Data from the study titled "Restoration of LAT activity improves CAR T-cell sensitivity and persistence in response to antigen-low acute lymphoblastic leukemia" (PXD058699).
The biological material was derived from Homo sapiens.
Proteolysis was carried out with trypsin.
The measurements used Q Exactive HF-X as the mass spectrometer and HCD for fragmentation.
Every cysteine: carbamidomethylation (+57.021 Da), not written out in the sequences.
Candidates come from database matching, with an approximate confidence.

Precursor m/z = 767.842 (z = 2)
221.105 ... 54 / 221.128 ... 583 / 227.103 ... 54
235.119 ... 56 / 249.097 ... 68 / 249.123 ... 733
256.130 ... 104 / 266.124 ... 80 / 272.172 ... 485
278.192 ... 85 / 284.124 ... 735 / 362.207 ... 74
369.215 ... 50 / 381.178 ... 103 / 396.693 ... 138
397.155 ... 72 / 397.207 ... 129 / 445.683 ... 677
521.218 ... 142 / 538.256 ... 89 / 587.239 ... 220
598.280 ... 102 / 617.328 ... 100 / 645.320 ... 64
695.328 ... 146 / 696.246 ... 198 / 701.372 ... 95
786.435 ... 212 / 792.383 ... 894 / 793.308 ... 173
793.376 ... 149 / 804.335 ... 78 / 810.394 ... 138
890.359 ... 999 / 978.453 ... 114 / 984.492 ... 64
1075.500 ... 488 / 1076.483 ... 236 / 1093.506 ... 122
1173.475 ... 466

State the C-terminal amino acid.
Arginine (R).

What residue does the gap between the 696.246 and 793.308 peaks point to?
It works out to 97.062, which fits proline (P) (residue mass 97.053).

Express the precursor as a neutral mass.
Using (m/z − 1.00728) × 2, the mass is 1533.669 Da.

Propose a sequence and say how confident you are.
TFLPGEPPPCS(ph)PR
Estimated confidence: 99%

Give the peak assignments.
| m/z | ion |
|---|---|
| 221.128 | a_2 |
| 227.103 | int(EP) |
| 249.123 | b_2 |
| 272.172 | y_2 |
| 284.124 | int(PGE) |
| 362.207 | b_3 |
| 381.178 | int(PGEP) |
| 396.693 | y_7-98^2 |
| 397.155 | y_6^2 |
| 397.207 | int(LPGE) |
| 445.683 | y_7^2 |
| 538.256 | y_10-98^2 |
| 587.239 | y_10^2 |
| 598.280 | y_5-98 |
| 617.328 | a_6 |
| 645.320 | b_6 |
| 695.328 | y_6-98 |
| 696.246 | y_5 |
| 792.383 | y_7-98 |
| 793.308 | y_6 |
| 890.359 | y_7 |
| 978.453 | y_9-98 |
| 1075.500 | y_10-98 |
| 1173.475 | y_10 |